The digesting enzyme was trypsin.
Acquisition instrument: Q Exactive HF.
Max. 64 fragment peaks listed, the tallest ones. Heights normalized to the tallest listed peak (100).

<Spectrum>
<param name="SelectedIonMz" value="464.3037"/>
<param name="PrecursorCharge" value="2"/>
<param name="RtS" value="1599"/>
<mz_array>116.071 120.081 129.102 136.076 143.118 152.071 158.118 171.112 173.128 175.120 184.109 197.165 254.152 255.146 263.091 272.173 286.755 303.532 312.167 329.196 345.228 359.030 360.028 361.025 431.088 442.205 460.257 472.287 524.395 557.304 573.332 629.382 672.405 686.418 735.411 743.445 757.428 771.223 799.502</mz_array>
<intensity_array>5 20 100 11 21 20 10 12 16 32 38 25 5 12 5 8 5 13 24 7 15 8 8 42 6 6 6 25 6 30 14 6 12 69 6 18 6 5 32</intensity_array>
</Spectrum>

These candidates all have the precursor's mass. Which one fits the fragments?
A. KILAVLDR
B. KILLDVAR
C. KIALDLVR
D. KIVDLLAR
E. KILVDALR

Candidate B. The b and y ion matches total 4 for A, 6 for B, 3 for C, 3 for D and 4 for E.

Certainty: 99%
Matched peaks: 686.418 is y6, 175.120 is y1, 799.502 is y7, 345.228 is y3, 573.332 is y5, 460.257 is y4